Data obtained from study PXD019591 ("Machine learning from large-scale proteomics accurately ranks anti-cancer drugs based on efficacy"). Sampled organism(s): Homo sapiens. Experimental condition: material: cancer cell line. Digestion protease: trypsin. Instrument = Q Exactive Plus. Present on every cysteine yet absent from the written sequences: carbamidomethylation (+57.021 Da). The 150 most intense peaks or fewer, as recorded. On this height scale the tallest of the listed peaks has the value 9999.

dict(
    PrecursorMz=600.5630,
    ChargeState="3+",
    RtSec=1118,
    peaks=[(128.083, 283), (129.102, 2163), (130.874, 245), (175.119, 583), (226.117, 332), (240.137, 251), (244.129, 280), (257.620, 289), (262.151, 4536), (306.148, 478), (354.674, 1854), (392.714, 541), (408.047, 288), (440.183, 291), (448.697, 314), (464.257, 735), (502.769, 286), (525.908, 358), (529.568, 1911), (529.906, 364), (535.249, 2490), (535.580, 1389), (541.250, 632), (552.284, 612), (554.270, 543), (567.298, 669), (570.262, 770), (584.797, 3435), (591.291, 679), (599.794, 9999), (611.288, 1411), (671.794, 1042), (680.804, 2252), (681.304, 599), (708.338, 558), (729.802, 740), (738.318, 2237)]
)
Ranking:
* KDS[+79.9663]S[+79.9663]DRENPPHDSR, probability 99%
PTMs: phosphorylation on S3 and phosphorylation on S4
Theoretical neutral mass: 1798.6673 Da
Bonds covered: 7 of 13
Precursor neutral mass: 1798.667 Da
What each peak is: 175.119 y1, 262.151 y2, 257.620 y4++, 611.288 y5, 306.148 y5++, 708.338 y6, 354.674 y6++, 554.270 y9++, 244.129 b2, 226.117 b2-H2O